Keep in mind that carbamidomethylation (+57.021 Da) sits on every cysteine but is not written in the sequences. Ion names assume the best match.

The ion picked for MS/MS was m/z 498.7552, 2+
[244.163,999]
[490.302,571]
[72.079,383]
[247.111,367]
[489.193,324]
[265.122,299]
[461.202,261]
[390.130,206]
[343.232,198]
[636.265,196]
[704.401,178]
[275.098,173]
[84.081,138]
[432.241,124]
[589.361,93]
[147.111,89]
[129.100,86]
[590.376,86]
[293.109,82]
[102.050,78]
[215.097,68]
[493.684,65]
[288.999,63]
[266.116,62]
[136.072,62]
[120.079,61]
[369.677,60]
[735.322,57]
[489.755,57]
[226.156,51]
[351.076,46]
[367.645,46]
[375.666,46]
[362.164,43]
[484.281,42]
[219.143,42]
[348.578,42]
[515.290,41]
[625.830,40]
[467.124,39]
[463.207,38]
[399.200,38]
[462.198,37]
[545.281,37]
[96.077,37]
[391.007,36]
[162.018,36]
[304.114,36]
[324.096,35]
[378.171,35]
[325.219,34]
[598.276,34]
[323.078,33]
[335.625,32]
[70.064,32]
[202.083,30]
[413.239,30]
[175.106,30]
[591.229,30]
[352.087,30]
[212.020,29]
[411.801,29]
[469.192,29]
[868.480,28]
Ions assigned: 147.111 -> y_1 | 244.163 -> y_2 | 343.232 -> y_3 | 490.302 -> y_4 | 589.361 -> y_5 | 704.401 -> y_6 | 293.109 -> b_2 | 129.100 -> y_1-H2O | 325.219 -> y_3-H2O | 275.098 -> b_2-H2O | 390.130 -> b_3-H2O | 489.193 -> b_4-H2O | 636.265 -> b_5-H2O | 735.322 -> b_6-H2O | 265.122 -> a_2 | 489.755 -> p-H2O 2+ | 70.064 -> P immonium | 72.079 -> V immonium | 84.081 -> K-NH3 immonium | 120.079 -> F immonium | 136.072 -> Y immonium
Proposed peptide: EYDVFVPK
Estimated confidence: 0.99
Monoisotopic mass: 995.4964 Da | Error: -0.6 ppm | Cleavages seen: 6 of 7 | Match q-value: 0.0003 | Species: Haloferax mediterranei | Neutral mass: 995.496 Da | Order taken from the database: E1-Y2

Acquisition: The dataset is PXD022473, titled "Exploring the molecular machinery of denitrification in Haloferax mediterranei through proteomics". Sample from Haloferax mediterranei ATCC 33500. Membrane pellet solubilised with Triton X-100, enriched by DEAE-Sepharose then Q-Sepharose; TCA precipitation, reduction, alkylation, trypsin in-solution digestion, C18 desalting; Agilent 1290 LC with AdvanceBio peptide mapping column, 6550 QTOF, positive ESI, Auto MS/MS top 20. The sample: strain: R-4 (ATCC 33500); material: membrane fraction (detergent micelles); genotype: wild type; treatment: anaerobic with 50 mM nitrate (denitrifying); time: 6 days anaerobic incubation; medium: 20% salt water with 0.5% yeast extract; extract: Triton X-100 solubilised membrane proteins; method: reversed-phase peptide LC, positive ESI QTOF, Auto MS/MS. Protease for the digest: trypsin. Frag. method: CID.